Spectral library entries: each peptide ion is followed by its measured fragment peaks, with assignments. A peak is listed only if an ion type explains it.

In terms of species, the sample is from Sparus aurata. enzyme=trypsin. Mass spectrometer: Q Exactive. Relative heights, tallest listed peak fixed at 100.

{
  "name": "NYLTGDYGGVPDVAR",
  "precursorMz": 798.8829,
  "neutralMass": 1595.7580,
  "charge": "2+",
  "mass": [136.076, 175.119, 215.139, 250.119, 278.114, 345.224, 391.197, 557.304, 770.415, 933.479, 1105.527, 1206.581],
  "height": [42, 28, 33, 100, 62, 38, 48, 67, 48, 68, 54, 60],
  "label": ["imm. Y", "y1", "internal LT", "a2", "b2", "y3", "b3", "y5", "y8", "y9", "y11", "y12"]
}
Estimated probability: 0.99

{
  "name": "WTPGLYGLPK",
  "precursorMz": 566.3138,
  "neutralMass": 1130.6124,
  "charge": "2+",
  "mass": [84.081, 86.097, 127.086, 129.102, 130.086, 136.075, 143.117, 147.112, 155.081, 159.091, 171.112, 226.154, 244.164, 260.138, 268.164, 288.133, 414.269, 422.748, 431.227, 488.248, 577.332, 601.332, 690.415, 747.436, 844.488],
  "height": [23, 100, 3, 24, 12, 17, 5, 22, 14, 21, 4, 7, 34, 18, 10, 14, 7, 45, 5, 10, 9, 20, 5, 15, 34],
  "label": ["imm. K-17", "imm. L/I", "internal PG-28", "y1-18", "y1-17", "imm. Y", "internal GL-28", "y1", "internal PG", "imm. W", "internal GL", "y2-18", "y2", "a2", "internal PGL", "b2", "y4", "y8(2+)", "internal PGLY", "internal PGLYG", "y5", "internal PGLYGL", "y6", "y7", "y8"]
}
Estimated probability: 0.99